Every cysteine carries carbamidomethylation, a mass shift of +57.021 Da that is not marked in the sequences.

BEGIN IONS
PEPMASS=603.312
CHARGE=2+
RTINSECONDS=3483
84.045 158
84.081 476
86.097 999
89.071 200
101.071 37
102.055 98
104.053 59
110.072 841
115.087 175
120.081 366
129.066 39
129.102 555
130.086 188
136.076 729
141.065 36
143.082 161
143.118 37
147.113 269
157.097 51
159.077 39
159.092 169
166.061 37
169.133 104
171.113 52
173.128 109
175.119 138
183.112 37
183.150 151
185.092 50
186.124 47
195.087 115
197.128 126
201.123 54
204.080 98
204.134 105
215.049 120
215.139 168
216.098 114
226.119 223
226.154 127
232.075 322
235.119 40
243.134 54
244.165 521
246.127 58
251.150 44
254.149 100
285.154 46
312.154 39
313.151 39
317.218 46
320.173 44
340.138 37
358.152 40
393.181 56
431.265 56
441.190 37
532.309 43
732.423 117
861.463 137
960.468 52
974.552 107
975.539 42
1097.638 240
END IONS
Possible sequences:
1) ACLESLTNLGK (0.99)
Modified residues: only the fixed ones
Calculated mass: 1204.6122 Da
Bonds covered: 8 of 10
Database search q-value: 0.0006
Order not shown by the fragments: A1-C2, S5-L6
Fragment matches: 147.113 -> y1 +K, 204.134 -> y2 +G, 317.218 -> y3 +L, 431.265 -> y4 +N, 532.309 -> y5 +T, 732.423 -> y7 +SL, 861.463 -> y8 +E, 974.552 -> y9 +L, 232.075 -> b2 +AC, 129.102 -> y1-H2O, 130.086 -> y1-NH3, 186.124 -> y2-H2O, 204.080 -> a2, 285.154 -> int. NLG, 84.045 -> Imm-E-H2O, 84.081 -> Imm-K-NH3, 86.097 -> Imm-L/I, 102.055 -> Imm-E

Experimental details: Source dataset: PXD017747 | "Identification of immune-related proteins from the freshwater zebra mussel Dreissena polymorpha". Sample source (organism): Dreissena polymorpha. Peptides were generated by digestion with trypsin. These spectra were measured on Q Exactive HF.